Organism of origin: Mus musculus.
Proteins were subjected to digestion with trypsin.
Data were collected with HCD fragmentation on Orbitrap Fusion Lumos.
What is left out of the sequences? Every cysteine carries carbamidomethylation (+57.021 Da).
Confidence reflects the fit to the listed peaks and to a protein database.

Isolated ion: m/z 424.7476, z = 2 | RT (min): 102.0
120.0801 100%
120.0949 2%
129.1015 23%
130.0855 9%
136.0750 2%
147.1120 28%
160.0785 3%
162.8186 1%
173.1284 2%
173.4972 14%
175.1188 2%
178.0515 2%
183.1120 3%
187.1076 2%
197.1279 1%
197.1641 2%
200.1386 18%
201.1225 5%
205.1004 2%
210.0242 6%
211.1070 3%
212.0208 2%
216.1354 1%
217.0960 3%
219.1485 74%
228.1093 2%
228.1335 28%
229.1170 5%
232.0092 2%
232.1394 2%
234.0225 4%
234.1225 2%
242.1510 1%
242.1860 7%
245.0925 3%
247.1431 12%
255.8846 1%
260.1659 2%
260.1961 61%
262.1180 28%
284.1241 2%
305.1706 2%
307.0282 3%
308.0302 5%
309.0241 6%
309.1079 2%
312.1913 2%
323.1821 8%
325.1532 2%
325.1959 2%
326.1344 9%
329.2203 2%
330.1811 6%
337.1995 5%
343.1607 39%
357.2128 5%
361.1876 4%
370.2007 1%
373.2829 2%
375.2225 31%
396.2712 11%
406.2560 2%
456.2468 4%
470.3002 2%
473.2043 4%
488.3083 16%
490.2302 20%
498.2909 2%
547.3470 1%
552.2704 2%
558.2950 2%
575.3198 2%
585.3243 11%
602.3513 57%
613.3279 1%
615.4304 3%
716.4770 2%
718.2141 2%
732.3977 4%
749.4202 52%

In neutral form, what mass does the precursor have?
847.481 Da [(m/z − 1.00728) × 2].

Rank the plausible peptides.
- VFNIDLK [confident, 99%]

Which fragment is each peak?
Imm-F 120.0801, y1-H2O 129.1015, y1-NH3 130.0855, y1 147.1120, NI-CO internal 200.1386, ID-CO internal 201.1225, a2 219.1485, NI internal 228.1335, ID internal 229.1170, FN-CO internal 234.1225, y2-H2O 242.1860, b2 247.1431, y2 260.1961, FN internal 262.1180, NID internal 343.1607, y3-H2O 357.2128, b3 361.1876, y3 375.2225, NIDL internal 456.2468, y4-H2O 470.3002, y4 488.3083, FNID internal 490.2302, y5-NH3 585.3243, y5 602.3513, y6-NH3 732.3977, y6 749.4202

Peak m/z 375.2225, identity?
m/z 375.2225 corresponds to y3, i.e. the last 3 residues (DLK), charge 1+.

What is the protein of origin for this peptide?
Interferon-activable protein 205-A (Ifi205a, Q8CGE8), residues 247 to 253; the same sequence is also encoded elsewhere (other genes: 2).

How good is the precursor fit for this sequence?
Against the calculated m/z of 424.7475, the error is +0.3 ppm.